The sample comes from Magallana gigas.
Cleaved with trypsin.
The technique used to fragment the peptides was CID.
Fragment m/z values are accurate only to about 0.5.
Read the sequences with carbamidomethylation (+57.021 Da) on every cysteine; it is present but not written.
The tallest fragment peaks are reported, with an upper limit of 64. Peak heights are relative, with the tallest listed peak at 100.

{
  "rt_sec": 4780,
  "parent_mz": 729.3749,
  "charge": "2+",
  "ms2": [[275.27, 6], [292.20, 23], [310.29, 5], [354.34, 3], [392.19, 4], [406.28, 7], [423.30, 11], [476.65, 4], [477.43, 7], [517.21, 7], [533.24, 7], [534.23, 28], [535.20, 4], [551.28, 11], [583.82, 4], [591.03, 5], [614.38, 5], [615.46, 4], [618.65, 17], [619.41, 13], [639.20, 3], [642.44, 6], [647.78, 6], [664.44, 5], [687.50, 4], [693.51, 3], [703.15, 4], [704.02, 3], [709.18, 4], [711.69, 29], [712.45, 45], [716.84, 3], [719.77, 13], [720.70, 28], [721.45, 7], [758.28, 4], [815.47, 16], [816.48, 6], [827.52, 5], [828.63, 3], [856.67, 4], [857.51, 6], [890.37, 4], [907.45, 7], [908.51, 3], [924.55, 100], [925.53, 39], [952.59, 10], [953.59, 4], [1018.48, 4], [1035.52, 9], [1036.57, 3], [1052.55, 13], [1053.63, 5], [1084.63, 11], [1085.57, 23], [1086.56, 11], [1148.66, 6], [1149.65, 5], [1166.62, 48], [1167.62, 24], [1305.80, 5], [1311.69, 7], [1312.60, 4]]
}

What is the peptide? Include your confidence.
YQNQPYLQLYK - firm

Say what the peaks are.
  310.29 y2
  423.30 y3
  551.28 y4
  664.44 y5
  827.52 y6
  924.55 y7
  1052.55 y8
  1166.62 y9
  583.82 y9(2+)
  292.20 b2
  534.23 b4
  907.45 b7
  1035.52 b8
  1311.69 b10
  533.24 y4-H2O
  275.27 b2-NH3
  517.21 b4-NH3
  614.38 b5-NH3
  890.37 b7-NH3
  1018.48 b8-NH3
  720.70 p-H2O(2+)
  535.20 b4 M+1
  908.51 b7 M+1
  925.53 y7 M+1
  1036.57 b8 M+1
  1053.63 y8 M+1
  1167.62 y9 M+1
  1312.60 b10 M+1

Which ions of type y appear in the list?
y2, y3, y4, y5, y6, y7, y8 and y9.

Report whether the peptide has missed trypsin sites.
None present.

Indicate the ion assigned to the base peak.
The peak at m/z 924.55 is y7: the last 7 residues (PYLQLYK), charge 1+.

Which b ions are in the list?
b2, b4, b7, b8 and b10.